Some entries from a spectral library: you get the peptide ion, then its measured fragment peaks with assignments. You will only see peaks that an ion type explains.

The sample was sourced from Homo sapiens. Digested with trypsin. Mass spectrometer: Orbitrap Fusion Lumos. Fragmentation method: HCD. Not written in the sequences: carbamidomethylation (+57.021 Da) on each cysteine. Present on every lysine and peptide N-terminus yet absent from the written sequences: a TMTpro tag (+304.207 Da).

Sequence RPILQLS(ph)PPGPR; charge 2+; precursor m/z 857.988
175.118	3	y1
272.171	1	y2
461.315	4	b1
523.298	19	y5
808.997	100	p-H3PO4²⁺
912.595	1	b5
997.683	1	a6
1025.677	1	b6
1094.699	22	b7-H3PO4
1156.682	5	y11-H3PO4
Reliability: 99%

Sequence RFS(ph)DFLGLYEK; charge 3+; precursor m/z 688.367
120.081	7	imm F
136.075	16	imm Y
231.161	7	b1²⁺
265.118	3	int YE-CO
293.113	3	int YE
305.214	8	cleaved tag
339.206	19	b3-H3PO4²⁺
396.719	53	b4-H3PO4²⁺
445.708	21	b4²⁺
451.320	48	y1
470.254	14	b5-H3PO4²⁺
519.242	20	b5²⁺
526.795	13	b6-H3PO4²⁺
555.306	20	b7-H3PO4²⁺
562.351	5	y2-H2O
575.784	12	b6²⁺
580.362	46	y2
604.295	16	b7²⁺
611.848	14	b8-H3PO4²⁺
655.707	55	p-H3PO4³⁺
656.041	100	p-H3PO4³⁺ 13C
660.836	8	b8²⁺
661.338	9	b8²⁺ 13C
677.405	4	b3-H3PO4
682.696	3	p-NH3³⁺
693.380	6	b9-H3PO4²⁺
693.881	8	b9-H3PO4²⁺ 13C
743.425	45	y3
757.900	6	b10-H3PO4²⁺
758.403	8	b10-H3PO4²⁺ 13C
792.431	9	b4-H3PO4
856.508	10	y4
890.407	3	b4
913.529	41	y5
939.499	4	b5-H3PO4
1026.612	11	y6
1052.581	4	b6-H3PO4
1109.603	10	b7-H3PO4
1173.681	12	y7
1222.687	7	b8-H3PO4
1514.790	4	b10-H3PO4
1515.795	4	b10-H3PO4 13C
Reliability: 99%

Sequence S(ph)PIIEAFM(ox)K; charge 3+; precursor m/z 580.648
120.080	39	imm F
291.168	13	y2-NH3²⁺
305.214	20	cleaved tag
373.214	14	y3²⁺
451.319	100	y1
534.358	20	y2-CH4SO
584.372	17	b3-H3PO4
598.356	19	y2
682.349	41	b3
745.423	17	y3
795.436	13	b4
897.537	22	b6-H3PO4
Reliability: 98%